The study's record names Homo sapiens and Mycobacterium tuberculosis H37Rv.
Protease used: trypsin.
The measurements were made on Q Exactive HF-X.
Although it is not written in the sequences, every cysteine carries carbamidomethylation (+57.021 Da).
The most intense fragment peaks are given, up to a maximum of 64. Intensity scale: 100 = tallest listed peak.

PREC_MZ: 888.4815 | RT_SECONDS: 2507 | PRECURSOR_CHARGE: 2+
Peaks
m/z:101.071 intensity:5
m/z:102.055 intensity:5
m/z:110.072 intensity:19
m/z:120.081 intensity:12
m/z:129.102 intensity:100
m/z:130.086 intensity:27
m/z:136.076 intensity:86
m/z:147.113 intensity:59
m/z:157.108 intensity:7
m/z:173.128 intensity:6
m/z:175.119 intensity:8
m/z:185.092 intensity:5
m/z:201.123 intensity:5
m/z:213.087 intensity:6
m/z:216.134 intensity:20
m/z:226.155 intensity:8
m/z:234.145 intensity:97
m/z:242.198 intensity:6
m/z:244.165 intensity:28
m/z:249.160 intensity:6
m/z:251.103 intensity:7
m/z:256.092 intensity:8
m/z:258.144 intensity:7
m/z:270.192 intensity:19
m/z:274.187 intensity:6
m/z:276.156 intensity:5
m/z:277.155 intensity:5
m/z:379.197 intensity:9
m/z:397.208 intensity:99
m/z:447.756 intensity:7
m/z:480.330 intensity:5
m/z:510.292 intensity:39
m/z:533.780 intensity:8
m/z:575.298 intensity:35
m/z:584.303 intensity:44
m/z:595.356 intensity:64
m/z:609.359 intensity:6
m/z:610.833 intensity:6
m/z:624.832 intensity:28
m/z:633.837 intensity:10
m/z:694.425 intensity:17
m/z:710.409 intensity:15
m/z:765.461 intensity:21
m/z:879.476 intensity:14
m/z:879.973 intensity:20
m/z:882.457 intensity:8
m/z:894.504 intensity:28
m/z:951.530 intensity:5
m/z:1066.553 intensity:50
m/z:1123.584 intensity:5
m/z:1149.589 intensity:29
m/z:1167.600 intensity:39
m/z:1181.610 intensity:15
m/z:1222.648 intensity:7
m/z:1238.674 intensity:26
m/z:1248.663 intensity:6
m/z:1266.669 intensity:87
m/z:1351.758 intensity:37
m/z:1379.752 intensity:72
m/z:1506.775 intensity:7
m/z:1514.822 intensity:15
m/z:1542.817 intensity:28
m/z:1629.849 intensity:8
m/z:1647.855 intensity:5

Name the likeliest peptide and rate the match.
RIPLDVAEGDTVIYSK 0.99

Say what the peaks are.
{"102.06": "Imm-E", "129.10": "y1-H2O", "130.09": "y1-NH3", "136.08": "Imm-Y", "147.11": "y1", "173.13": "int TV-CO", "201.12": "int TV", "216.13": "y2-H2O", "234.15": "y2", "242.20": "a2", "249.16": "int IY-CO", "251.10": "int YS", "270.19": "b2", "277.16": "int IY", "379.20": "y3-H2O", "397.21": "y3", "447.76": "b8^2", "480.33": "b4", "510.29": "y4", "533.78": "b10^2", "575.30": "b11-H2O^2", "584.30": "b11^2", "595.36": "b5", "609.36": "y5", "624.83": "b12-H2O^2", "633.84": "b12^2", "694.43": "b6", "710.41": "y6", "765.46": "b7", "879.48": "precursor-H2O^2", "879.97": "precursor-NH3^2", "882.46": "y8", "894.50": "b8", "951.53": "b9", "1066.55": "b10", "1149.59": "b11-H2O", "1167.60": "b11", "1181.61": "y11", "1238.67": "a12", "1248.66": "b12-H2O", "1266.67": "b12", "1351.76": "a13", "1379.75": "b13", "1506.78": "y14", "1514.82": "a14", "1542.82": "b14", "1629.85": "b15"}

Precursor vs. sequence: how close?
+1.1 ppm, based on a calculated m/z of 888.4805.

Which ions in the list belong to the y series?
y1, y2, y3, y4, y5, y6, y8, y11 and y14.